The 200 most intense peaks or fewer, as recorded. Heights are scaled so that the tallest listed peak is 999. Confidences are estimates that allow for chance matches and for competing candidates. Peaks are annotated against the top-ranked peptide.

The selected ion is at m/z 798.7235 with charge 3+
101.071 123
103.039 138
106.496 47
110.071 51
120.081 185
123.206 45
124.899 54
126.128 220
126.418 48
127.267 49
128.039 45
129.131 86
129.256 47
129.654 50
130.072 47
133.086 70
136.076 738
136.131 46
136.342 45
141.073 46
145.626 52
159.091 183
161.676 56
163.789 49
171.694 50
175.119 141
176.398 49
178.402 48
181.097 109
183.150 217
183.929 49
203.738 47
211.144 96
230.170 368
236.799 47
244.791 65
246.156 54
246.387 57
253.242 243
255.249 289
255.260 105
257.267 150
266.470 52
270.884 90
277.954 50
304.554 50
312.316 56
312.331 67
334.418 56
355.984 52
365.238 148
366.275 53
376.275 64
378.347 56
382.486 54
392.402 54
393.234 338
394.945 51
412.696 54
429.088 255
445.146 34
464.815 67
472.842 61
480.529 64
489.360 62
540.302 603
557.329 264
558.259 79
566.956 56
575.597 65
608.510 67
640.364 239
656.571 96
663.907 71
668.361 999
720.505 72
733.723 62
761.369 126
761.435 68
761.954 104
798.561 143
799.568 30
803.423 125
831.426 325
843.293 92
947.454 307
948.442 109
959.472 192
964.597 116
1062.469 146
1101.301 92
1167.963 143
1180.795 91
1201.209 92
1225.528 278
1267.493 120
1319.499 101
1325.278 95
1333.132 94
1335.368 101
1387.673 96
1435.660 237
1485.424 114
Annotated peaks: y1 at 175.119, y2 at 246.156, y6 at 761.369, y7 at 947.454, y8 at 1062.469, y9 at 1225.528, y11 at 1435.660, b1 at 393.234, b2 at 540.302, b3 at 668.361, b4 at 831.426, b5 at 959.472, a1 at 365.238, a3 at 640.364, a4 at 803.423, int. PL-CO at 183.150, int. PL at 211.144, immonium Q at 101.071, immonium F at 120.081, immonium Y at 136.076, immonium W at 159.091, tag ion at 230.170, reporter ion at 126.128, reporter ion at 129.131
Likeliest peptide: (tmt)-YFQYQPLYDWNQC(cam)LAR
ID confidence: confident
Close rivals: none
Monoisotopic mass: 2393.1466 Da | Matched intensity: 51% | From protein: Hydroxy-delta-5-steroid dehydrogenase, 3 beta- and steroid delta-isomerase (A0A3Q2E282) | Location: 336-351 | Organism: Cyprinodon variegatus | Neutral mass: 2393.149 Da

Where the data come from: Organism(s): Cyprinodon variegatus. The sample: run type: fraction series; material: liver; sex: male; TMT mix: 5 ethinyl estradiol 100 ng/L pools and 5 solvent control (DMSO) pools; time: 7 days exposure. Digestion protease: trypsin. Acquisition was done on LTQ Orbitrap Elite.